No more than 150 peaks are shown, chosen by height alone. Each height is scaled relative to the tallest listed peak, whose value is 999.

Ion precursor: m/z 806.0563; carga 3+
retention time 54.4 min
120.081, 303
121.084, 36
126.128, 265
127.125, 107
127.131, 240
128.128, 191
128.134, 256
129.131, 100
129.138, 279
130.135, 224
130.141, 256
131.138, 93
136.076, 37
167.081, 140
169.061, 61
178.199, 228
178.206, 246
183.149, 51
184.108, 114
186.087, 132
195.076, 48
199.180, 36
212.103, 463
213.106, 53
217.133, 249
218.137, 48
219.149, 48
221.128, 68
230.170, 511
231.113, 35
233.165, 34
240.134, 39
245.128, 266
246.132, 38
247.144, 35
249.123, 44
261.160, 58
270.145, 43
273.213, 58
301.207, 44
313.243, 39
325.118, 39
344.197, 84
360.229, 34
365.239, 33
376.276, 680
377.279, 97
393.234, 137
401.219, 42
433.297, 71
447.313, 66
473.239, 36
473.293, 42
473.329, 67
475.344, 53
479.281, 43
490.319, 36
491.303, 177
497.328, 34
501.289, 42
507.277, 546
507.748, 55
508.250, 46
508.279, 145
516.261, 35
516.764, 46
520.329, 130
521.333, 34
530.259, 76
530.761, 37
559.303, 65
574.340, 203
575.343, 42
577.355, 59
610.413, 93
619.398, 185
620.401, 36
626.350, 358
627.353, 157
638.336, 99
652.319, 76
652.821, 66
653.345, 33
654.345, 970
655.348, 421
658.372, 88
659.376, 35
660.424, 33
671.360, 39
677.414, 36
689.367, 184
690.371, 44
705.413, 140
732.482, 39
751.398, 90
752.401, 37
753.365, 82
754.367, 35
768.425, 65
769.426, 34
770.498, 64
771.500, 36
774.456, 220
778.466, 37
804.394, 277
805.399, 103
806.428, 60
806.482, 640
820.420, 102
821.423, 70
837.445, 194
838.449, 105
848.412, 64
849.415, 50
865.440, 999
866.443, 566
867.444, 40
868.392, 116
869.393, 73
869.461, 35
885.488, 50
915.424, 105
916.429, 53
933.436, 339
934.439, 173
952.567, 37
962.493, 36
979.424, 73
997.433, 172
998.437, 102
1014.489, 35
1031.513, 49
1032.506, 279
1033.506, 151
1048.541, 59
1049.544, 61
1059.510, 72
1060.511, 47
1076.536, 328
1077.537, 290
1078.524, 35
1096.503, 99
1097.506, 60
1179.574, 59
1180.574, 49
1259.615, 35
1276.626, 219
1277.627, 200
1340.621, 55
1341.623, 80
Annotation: 120.081 imm. F, 121.084 imm. F M+1, 126.128 reporter, 127.125 reporter, 127.131 reporter, 128.128 reporter, 128.134 reporter, 129.131 reporter, 129.138 reporter, 130.135 reporter, 130.141 reporter, 131.138 reporter, 136.076 imm. Y, 184.108 int. PN-CO, 212.103 int. PN, 213.106 int. PN M+1, 217.133 int. FP-CO, 218.137 int. FP-CO M+1, 219.149 int. FV-CO, 230.170 whole tag, 245.128 int. FP, 246.132 int. FP M+1, 247.144 int. FV, 344.197 int. PFV, 365.239 a1, 376.276 y1, 377.279 y1 M+1, 393.234 b1, 473.239 int. PFVE, 473.293 y2-H2O, 479.281 a2, 491.303 y2, 507.277 b2, 508.279 b2 M+1, 574.340 y3-CH4SO, 575.343 y3-CH4SO M+1, 626.350 a3, 627.353 a3 M+1, 638.336 y3, 654.345 b3, 655.348 b3 M+1, 689.367 y4-CH4SO, 690.371 y4-CH4SO M+1, 751.398 b4, 752.401 b4 M+1, 753.365 y4, 754.367 y4 M+1, 804.394 y5-CH4SO, 805.399 y5-CH4SO M+1, 837.445 a5, 838.449 a5 M+1, 848.412 b5-NH3, 849.415 b5-NH3 M+1, 865.440 b5, 866.443 b5 M+1, 867.444 b5 M+2, 868.392 y5, 869.393 y5 M+1, 933.436 y6-CH4SO, 934.439 y6-CH4SO M+1, 962.493 b6, 979.424 y6-H2O, 997.433 y6, 998.437 y6 M+1, 1032.506 y7-CH4SO, 1033.506 y7-CH4SO M+1, 1048.541 a7, 1049.544 a7 M+1, 1059.510 b7-NH3, 1060.511 b7-NH3 M+1, 1076.536 b7, 1077.537 b7 M+1, 1096.503 y7, 1097.506 y7 M+1, 1179.574 y8-CH4SO, 1180.574 y8-CH4SO M+1, 1276.626 y9-CH4SO, 1277.627 y9-CH4SO M+1, 1340.621 y9, 1341.623 y9 M+1
Candidates, best first:
  [TMT6plex]-YNFPNPNPFVEDDM[Oxidation]DK[TMT6plex], confident
PTMs: a TMT 6/10/11-plex tag on the N-terminus, oxidation on M14 and a TMT 6/10/11-plex tag on K16
Formula: C103[13C]8H160N22[15N]2O34S
Monoisotopic mass: 2415.1459 Da
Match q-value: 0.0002

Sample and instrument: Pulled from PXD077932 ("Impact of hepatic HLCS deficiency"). Species sampled: Mus musculus. Recorded for this sample: run type: fraction series; material: liver; genotype: Hlcs floxed; time: 24 h fasted; tmt mix: eGFP-injected control and iCre-injected Hlcs liver knockout; fraction: 2. The digestion used trypsin. Spectra were acquired by HCD fragmentation; the instrument was Orbitrap Fusion Lumos.